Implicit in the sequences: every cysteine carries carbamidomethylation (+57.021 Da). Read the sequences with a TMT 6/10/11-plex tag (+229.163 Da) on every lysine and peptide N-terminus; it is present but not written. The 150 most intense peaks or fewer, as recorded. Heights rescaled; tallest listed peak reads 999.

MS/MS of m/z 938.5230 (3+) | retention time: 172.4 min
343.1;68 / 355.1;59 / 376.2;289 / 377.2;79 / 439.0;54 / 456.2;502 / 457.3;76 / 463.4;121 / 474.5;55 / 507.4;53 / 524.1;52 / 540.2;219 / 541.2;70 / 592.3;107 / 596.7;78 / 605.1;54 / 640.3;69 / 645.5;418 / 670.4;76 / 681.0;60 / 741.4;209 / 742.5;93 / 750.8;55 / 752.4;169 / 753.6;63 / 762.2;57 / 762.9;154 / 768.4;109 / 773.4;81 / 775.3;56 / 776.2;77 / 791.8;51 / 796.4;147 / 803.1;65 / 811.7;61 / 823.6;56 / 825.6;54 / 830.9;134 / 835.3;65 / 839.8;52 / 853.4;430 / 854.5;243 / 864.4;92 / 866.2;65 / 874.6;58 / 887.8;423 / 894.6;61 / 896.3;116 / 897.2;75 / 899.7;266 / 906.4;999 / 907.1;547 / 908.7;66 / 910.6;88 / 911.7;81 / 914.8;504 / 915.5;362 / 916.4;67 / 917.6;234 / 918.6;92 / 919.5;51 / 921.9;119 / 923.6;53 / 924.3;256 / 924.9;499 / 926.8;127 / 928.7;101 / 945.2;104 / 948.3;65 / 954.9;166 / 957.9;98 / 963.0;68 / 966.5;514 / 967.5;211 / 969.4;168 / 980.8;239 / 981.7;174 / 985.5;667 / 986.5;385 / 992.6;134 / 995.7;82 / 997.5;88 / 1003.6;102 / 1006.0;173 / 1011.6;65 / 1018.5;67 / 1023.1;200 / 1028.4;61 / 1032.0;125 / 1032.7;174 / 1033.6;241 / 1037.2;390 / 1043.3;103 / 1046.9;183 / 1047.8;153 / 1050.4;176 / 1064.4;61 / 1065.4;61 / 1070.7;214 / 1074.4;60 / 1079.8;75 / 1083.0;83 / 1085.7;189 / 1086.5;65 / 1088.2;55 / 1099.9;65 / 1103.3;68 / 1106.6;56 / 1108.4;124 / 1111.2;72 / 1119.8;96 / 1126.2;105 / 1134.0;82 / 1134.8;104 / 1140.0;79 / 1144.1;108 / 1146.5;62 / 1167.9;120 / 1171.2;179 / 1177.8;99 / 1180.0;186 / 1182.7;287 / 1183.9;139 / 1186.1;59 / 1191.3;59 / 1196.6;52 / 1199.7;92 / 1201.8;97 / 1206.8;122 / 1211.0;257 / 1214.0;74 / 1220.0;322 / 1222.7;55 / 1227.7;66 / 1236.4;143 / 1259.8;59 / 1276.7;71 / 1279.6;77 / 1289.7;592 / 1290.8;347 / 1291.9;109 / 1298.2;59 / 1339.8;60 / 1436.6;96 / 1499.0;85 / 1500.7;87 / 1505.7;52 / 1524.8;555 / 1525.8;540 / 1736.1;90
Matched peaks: 376.2 = y1 +K, 463.4 = y2 +S, 592.3 = y3 +E, 752.4 = y4 +C, 853.4 = y5 +T, 966.5 = y6 +L, 540.2 = y7²⁺ +I, 1289.7 = y9 +PL, 645.5 = y9²⁺, 914.8 = y14²⁺, 1037.2 = y16²⁺ +PF, 1180.0 = y19²⁺ +PST, 1236.4 = y20²⁺ +I, 343.1 = b1 +I, 456.2 = b2 +I, 640.3 = b4 +PS, 741.4 = b5 +T, 985.5 = b7 +PF, 1339.8 = b10 +PQE, 670.4 = b10²⁺, 1524.8 = b12 +GQ, 762.9 = b12²⁺, 924.9 = b15²⁺ +PLI, 1220.0 = b20²⁺, 1182.7 = a9, 377.2 = y1 M+1, 457.3 = b2 M+1, 742.5 = b5 M+1, 854.5 = y5 M+1, 986.5 = b7 M+1, 1290.8 = y9 M+1, 1525.8 = b12 M+1
Peptide call: IIPSTPFPQEGQPLILTCESK (prob. 99%)
Modifications: only the fixed ones | Calculated mass: 2812.5450 Da | Explained intensity: 41% | Protein match: Cell adhesion molecule 2 (CADM2, Q8N3J6) | Protein positions: 231-251 | Precursor neutral mass: 2812.547 Da

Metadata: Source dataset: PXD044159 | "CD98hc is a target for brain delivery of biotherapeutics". Sample organism: Homo sapiens. The proteins were cleaved with trypsin. Mass spectrometer Orbitrap Fusion, fragmentation CID. The fragment scans are low resolution (about ±0.5 m/z).